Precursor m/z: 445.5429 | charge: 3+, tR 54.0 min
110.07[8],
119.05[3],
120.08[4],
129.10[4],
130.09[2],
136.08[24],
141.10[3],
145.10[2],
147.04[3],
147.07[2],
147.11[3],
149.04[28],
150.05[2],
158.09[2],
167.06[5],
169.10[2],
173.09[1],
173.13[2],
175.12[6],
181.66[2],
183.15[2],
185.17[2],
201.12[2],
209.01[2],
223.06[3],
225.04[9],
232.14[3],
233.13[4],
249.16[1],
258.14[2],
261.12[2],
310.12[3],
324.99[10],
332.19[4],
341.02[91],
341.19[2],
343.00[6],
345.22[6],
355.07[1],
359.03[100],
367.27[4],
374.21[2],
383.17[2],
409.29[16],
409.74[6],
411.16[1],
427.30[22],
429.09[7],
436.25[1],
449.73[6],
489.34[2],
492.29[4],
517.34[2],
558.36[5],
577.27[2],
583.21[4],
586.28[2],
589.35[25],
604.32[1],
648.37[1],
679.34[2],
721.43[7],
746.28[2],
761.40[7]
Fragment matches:
ion	m/z
y1	175.12
y2	232.14
y3	345.22
y4	492.29
y5	589.35
y7	761.40
y8++	449.73
y11++	586.28
b7	746.28
y1-NH3	158.09
y11-H2O++	577.27
internal-HGD	310.12
internal-GSEH	411.16
immonium H	110.07
immonium F	120.08
immonium Y	136.08
Peptide call: YGSEHGDPFLGR [0.99]
Theoretical neutral mass: 1333.6051 Da
Error: +1.3 ppm
Bond coverage: 8 of 11
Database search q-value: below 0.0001
Source protein: ATP-dependent zinc metalloprotease FtsH (ftsH, P9WQN3)
Residues: 527-538
Species: Mycobacterium tuberculosis
Precursor neutral mass: 1333.607 Da

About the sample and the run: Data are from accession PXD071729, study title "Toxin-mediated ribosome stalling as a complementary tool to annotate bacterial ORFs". The sample under study is from Mycobacterium tuberculosis H37Rv. The digestion used trypsin. For these measurements the instrument was Orbitrap Eclipse.